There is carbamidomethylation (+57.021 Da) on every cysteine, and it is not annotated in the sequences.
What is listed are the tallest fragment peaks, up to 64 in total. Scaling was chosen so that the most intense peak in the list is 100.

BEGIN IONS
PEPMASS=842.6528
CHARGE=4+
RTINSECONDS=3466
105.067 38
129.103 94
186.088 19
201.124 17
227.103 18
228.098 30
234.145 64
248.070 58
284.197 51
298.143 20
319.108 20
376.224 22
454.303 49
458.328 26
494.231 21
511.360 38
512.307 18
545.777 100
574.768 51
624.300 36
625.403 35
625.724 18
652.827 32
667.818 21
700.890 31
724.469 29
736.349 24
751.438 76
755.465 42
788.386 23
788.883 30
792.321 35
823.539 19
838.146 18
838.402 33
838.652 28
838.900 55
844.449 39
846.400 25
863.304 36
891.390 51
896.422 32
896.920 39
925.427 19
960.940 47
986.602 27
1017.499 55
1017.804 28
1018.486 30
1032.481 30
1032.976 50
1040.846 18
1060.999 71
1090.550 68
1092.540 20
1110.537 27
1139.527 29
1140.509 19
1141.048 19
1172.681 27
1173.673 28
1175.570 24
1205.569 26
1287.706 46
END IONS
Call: SCASKEEVKEVSIEDTGVDVDPEKLEMESK
Confidence: confident, 99%
Other candidates: none close
Theoretical neutral mass: 3366.5694 Da
Error: +3.8 ppm
Share of listed intensity explained: 58%
Bonds covered: 18 of 29
Stretches of unproven order: S1-C2, S4-E7, K9-E10, V18-D19, P22-K24, L25-E26, M27-E28, S29-K30
Peaks accounted for:
234.145 y2
494.231 y4
736.349 y6
1090.550 y9
545.777 y9++
1205.569 y10
652.827 y11++
788.386 y14++
838.900 y15++
896.422 y16++
960.940 y17++
1060.999 y19++
1110.537 y20++
1040.846 y28+++
248.070 b2
319.108 b3
792.321 b7
891.390 b8
574.768 b10++
624.300 b11++
667.818 b12++
788.883 b14++
846.400 b15++
896.920 b16++
925.427 b17++
1032.481 b19++
1139.527 b21++
129.103 y1-H2O
838.146 p-H2O++++
838.402 p-NH3++++
201.124 int(SI)
227.103 int(PE)
838.652 p-NH3++++ 13C
1032.976 b19++ 13C

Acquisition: Sample from Homo sapiens. Recorded for this sample: extract: whole proteome; method: triplex SILAC (light/medium/heavy), basic reversed-phase fractionation, Q Exactive; silac mix: light DMSO, medium lenalidomide 1 uM, heavy lenalidomide 10 uM; fraction: 12. The protease used was trypsin. Tandem mass spectra were obtained by HCD.